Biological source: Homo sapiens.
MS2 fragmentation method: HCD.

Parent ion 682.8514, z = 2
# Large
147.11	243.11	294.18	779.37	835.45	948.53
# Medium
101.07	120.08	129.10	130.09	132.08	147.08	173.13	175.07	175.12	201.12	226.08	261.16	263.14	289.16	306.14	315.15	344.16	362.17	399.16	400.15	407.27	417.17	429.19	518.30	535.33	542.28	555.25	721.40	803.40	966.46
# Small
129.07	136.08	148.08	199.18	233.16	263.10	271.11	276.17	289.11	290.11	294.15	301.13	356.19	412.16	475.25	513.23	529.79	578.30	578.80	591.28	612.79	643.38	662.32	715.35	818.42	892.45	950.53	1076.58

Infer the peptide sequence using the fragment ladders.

Precursor record: m/z 682.8514 | charge 2+ | neutral mass 1363.688 Da.

y ions read from the C-terminal end; the starting point is water plus a proton (19.018):
y1 147.11: +128.09 = K
y2 294.18: +147.07 = F
y3 407.27: +113.09 = L/I
y4 535.33: +128.06 = Q
y5 721.40: +186.07 = W
y6 835.45: +114.05 = N
y7 948.53: +113.08 = L/I
y8 1076.58: +128.05 = Q
From the final y ion to the full peptide (MH+): 288.12 = perhaps C(+57.02) + K (order unknown)

The b series goes from the N-terminus, and its starting value is a proton (1.007):
b2 175.07: +174.06 = a gap consistent with S + S
b3 289.11: +114.04 = N
b4 417.17: +128.06 = Q

These singly charged ions give only part of the sequence: (174.06 Da)NQLNWQLFK. L is written for L/I.

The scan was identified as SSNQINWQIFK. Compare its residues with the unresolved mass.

Gap 174.06 -> SS (174.064)
Peptide mass: 1363.688 Da (calculated).

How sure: confident, 99%
Fragment matches: 147.11 (y1) | 294.18 (y2) | 407.27 (y3) | 535.33 (y4) | 721.40 (y5) | 835.45 (y6) | 948.53 (y7) | 1076.58 (y8) | 175.07 (b2) | 289.11 (b3) | 417.17 (b4) | 129.10 (y1-H2O) | 130.09 (y1-NH3) | 276.17 (y2-H2O) | 518.30 (y4-NH3) | 818.42 (y6-NH3) | 271.11 (b3-H2O) | 399.16 (b4-H2O) | 400.15 (b4-NH3) | 513.23 (b5-NH3) | 147.08 (a2) | 233.16 (int. IF-CO) | 243.11 (int. NQ) | 261.16 (int. IF) | 301.13 (int. NW) | 315.15 (int. WQ) | 356.19 (int. NQI) | 429.19 (int. NWQ) | 101.07 (imm(Q)) | 120.08 (imm(F))